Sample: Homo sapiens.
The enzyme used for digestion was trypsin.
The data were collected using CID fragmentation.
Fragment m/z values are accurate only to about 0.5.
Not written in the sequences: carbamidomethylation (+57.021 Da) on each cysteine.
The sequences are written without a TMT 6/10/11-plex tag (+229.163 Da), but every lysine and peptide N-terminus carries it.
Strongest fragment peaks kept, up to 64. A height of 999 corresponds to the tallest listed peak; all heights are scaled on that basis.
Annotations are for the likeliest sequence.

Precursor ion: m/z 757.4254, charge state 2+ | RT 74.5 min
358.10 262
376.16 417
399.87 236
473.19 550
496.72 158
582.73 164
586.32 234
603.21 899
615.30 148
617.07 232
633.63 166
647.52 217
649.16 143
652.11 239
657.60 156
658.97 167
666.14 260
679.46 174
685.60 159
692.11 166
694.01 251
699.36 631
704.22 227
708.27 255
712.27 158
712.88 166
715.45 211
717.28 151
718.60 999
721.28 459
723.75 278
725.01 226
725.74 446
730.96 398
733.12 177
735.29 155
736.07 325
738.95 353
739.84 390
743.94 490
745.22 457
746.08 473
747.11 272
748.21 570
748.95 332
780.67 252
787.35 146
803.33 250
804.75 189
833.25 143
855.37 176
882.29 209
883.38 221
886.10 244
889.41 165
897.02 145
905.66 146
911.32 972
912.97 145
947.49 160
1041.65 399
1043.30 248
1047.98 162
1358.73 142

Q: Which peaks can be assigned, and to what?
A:
603.21 → y5
718.60 → y6
1041.65 → y9
358.10 → b1
473.19 → b2
586.32 → b3
699.36 → b4
911.32 → b6
748.21 → parent-H2O²⁺

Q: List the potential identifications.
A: QDIIPDVEISR - 98%

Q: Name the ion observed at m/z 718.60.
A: m/z 718.60 represents y6, namely the last 6 residues (DVEISR), charge 1+.

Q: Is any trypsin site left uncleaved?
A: No.